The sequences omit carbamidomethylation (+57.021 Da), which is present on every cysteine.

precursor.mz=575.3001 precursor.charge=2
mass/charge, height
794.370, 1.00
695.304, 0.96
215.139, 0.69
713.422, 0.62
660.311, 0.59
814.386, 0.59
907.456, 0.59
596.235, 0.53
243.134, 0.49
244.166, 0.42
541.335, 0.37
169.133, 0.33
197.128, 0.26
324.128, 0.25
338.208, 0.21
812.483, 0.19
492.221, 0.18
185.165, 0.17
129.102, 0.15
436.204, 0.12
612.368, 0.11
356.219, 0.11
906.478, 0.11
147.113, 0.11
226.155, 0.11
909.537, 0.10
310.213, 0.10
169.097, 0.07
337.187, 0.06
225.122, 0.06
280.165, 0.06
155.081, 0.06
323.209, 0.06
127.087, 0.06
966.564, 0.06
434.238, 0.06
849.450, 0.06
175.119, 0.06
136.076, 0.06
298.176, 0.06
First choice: ELIVVCSSDK
ID confidence: 90%
Close rivals: nothing close
PTMs: only the fixed ones; Theoretical neutral mass: 1148.5747 Da; Precursor mass error: +9.5 ppm; Bonds covered: 6 of 9; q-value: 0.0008; Neutral mass: 1148.586 Da; Residues the ladder does not order: E1-L2, S7-D9
Peaks accounted for: 129.102 = y1-H2O; 147.113 = y1; 215.139 = a2; 225.122 = b2-H2O; 243.134 = b2; 338.208 = b3-H2O; 356.219 = b3; 436.204 = y4; 596.235 = y5; 695.304 = y6; 794.370 = y7; 907.456 = y8

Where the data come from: Sample origin: Verticillium dahliae JR2. Recorded for this sample: strain: JR2; material: mycelium; medium: potato dextrose medium; time: 72 h growth; extract: GFP-Trap affinity pull-down. The digest was prepared with trypsin. Instrument = Q Exactive HF. These are deconvoluted peaks, so an ion of higher charge, the precursor included, can appear at its 1+ m/z.